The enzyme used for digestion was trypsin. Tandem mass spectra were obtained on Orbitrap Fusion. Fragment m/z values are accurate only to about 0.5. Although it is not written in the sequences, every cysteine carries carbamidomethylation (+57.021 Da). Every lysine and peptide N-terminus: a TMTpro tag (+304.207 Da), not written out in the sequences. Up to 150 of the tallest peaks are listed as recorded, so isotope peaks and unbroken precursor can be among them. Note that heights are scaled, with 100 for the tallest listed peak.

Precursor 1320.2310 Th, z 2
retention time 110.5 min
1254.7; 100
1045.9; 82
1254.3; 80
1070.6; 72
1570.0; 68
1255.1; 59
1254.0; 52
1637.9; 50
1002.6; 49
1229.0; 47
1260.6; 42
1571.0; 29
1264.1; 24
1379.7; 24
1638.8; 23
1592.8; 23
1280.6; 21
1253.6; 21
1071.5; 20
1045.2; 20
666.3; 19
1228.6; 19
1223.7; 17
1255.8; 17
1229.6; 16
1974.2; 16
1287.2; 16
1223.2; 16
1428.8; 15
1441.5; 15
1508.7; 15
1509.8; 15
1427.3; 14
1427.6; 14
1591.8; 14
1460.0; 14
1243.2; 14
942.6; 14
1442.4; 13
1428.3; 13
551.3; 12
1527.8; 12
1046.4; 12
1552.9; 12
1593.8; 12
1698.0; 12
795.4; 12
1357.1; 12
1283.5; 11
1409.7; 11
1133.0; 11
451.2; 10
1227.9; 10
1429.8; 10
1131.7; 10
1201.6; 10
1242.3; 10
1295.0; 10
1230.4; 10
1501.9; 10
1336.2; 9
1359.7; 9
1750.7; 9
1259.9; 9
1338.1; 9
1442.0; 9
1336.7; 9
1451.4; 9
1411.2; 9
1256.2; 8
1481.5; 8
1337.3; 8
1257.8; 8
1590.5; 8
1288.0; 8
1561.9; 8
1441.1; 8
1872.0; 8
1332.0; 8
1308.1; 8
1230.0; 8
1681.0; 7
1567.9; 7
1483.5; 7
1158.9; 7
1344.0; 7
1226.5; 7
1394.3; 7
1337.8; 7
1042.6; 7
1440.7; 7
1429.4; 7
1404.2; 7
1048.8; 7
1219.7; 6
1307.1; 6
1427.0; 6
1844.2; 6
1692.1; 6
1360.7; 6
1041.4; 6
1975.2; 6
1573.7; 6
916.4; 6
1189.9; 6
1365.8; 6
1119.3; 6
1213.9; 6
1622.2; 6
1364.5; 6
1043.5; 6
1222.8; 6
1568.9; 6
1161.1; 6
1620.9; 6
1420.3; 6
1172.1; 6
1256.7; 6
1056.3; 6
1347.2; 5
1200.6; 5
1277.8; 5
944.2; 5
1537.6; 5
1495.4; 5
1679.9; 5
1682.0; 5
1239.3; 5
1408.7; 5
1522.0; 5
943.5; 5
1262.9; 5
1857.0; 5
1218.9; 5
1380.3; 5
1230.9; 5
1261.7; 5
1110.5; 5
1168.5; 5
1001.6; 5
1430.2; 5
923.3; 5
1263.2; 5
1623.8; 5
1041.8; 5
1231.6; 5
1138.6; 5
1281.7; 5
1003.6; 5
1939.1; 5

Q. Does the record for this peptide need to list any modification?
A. Negative.

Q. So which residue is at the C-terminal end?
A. That is lysine (K).

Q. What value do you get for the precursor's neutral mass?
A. 2638.447 Da, found by subtracting 1.00728 from the m/z and multiplying the difference by 2.

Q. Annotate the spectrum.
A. 451.2 = y1, 551.3 = b2, 666.3 = b3, 795.4 = b4, 942.6 = b5, 943.5 = b5 13C, 1002.6 = y6, 1003.6 = y6 13C, 1042.6 = a6, 1045.2 = y15++, 1070.6 = b6, 1071.5 = b6 13C, 1131.7 = y7, 1260.6 = y8, 1261.7 = y8 13C, 1280.6 = b8, 1281.7 = b8 13C, 1359.7 = y9, 1360.7 = y9 13C, 1379.7 = b9, 1508.7 = b10, 1509.8 = b10 13C, 1552.9 = y11-NH3, 1570.0 = y11, 1571.0 = y11 13C, 1620.9 = b11-NH3, 1637.9 = b11, 1638.8 = b11 13C, 1679.9 = y12-H2O, 1681.0 = y12-NH3, 1682.0 = y12-NH3 13C, 1698.0 = y12, 1974.2 = y14, 1975.2 = y14 13C

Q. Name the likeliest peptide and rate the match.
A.
- VFDEFQPLVEEPQNLVK - very high